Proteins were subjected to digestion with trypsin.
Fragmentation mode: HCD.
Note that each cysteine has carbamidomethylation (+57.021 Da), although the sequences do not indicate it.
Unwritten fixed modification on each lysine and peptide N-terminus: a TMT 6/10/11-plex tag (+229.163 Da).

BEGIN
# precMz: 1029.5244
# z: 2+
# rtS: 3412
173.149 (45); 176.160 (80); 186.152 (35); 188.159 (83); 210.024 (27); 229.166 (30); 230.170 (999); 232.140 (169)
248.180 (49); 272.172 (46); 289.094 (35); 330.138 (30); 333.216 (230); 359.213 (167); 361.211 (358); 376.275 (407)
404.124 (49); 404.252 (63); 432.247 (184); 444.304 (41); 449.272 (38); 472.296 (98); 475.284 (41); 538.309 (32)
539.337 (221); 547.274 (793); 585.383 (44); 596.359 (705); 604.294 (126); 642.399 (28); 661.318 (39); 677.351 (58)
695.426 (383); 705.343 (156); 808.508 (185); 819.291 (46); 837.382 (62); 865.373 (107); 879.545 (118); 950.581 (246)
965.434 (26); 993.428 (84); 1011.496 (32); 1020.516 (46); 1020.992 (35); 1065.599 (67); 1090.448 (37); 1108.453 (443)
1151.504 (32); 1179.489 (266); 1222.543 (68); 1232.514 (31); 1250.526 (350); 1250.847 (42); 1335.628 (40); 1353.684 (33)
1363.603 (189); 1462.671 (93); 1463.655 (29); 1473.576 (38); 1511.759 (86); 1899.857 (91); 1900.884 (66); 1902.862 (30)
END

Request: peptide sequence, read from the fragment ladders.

The uncharged mass of the precursor at m/z 1029.5244 (2+) is 2057.034 Da.

Starting from water plus a proton (19.018), the y series reads from the C-terminus:
y1 376.275: +357.257 = K(+229.16)
y2 539.337: +163.062 = Y
y3 596.359: +57.022 = G
y4 695.426: +99.067 = V
y5 808.508: +113.082 = L/I
y6 879.545: +71.037 = A
y7 950.581: +71.036 = A
y8 1065.599: +115.018 = D
y10 1353.684: +288.085 = tentatively C(+57.02) + Q, order unknown
y12 1511.759: +158.075 = tentatively A + S, or G + T, order unknown
End of the y ladder to MH+: 546.28 = tentatively M + W, after taking off the terminal +229.16, order unknown

b ladder, read from the N-terminal end, beginning with a proton (1.007):
b1 361.211: +360.204 = M with the terminal +229.16
b2 432.247: +71.036 = A
b3 547.274: +115.027 = D
b4 604.294: +57.020 = G
b5 705.343: +101.049 = T
b6 865.373: +160.030 = C(+57.02)
b7 993.428: +128.055 = Q
b8 1108.453: +115.025 = D
b9 1179.489: +71.036 = A
b10 1250.526: +71.037 = A
b11 1363.603: +113.077 = L/I
b12 1462.671: +99.068 = V
The gap from the last b ion to the whole peptide (MH+, less water) is 577.36, which corresponds to an unassigned stretch

The spectrum is assigned to MADGTCQDAAIVGYK, calculated mass 2057.033 Da. Caveat: nothing in these steps tells L from I.

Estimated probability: 99%
Fragment assignments:
230.170  cleaved tag
289.094  internal-CQ
333.216  a1+
361.211  b1+
376.275  y1+
404.124  internal-CQD
404.252  a2+
432.247  b2+
539.337  y2+
547.274  b3+
596.359  y3+
604.294  b4+
677.351  y10++
695.426  y4+
705.343  b5+
808.508  y5+
865.373  b6+
879.545  y6+
950.581  y7+
965.434  a7+
993.428  b7+
1020.516  parent-H2O++
1020.992  parent-NH3++
1065.599  y8+
1090.448  b8-H2O+
1108.453  b8+
1179.489  b9+
1232.514  b10-H2O+
1250.526  b10+
1353.684  y10+
1363.603  b11+
1462.671  b12+
1511.759  y12+